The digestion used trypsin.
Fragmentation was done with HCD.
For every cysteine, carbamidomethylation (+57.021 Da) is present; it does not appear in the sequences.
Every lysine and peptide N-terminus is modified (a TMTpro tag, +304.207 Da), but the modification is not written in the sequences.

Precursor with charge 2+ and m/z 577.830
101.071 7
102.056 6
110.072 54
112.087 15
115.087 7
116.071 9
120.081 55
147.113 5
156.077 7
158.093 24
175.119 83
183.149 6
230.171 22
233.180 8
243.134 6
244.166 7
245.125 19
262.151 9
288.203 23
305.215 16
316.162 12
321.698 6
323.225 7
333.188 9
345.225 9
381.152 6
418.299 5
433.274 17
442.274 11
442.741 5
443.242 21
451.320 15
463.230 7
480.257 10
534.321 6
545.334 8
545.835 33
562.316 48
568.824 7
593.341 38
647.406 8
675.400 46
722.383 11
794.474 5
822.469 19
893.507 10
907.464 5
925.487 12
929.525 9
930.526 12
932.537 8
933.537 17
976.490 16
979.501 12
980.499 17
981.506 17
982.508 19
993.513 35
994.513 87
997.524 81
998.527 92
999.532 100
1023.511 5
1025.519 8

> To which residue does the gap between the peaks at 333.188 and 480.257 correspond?
The match is phenylalanine (F): gap 147.069, residue mass 147.068.

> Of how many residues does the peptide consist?
It has 7 residues.

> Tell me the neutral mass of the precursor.
Computed: 1153.645 Da. Method: (m/z − 1.00728) × 2.

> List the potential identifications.
QELFASR, near certain

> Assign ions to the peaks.
175.12 = y1, 262.15 = y2, 333.19 = y3, 480.26 = y4, 593.34 = y5, 722.38 = y6, 433.27 = b1, 562.32 = b2, 675.40 = b3, 822.47 = b4, 893.51 = b5, 158.09 = y1-17, 245.13 = y2-17, 316.16 = y3-17, 463.23 = y4-17, 534.32 = a2, 647.41 = a3, 794.47 = a4, 568.82 = parent-18^2, 101.07 = Imm-Q, 102.06 = Imm-E, 112.09 = Imm-R-17, 120.08 = Imm-F, 305.22 = cleaved tag

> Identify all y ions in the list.
y1, y2, y3, y4, y5 and y6.

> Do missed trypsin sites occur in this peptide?
No.

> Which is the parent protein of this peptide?
Msx2-interacting protein (SPEN, Q96T58, Homo sapiens), residues 1523 to 1529.

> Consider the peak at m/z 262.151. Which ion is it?
You are looking at y2 at m/z 262.151, which corresponds to the last 2 residues (SR), charge 1+.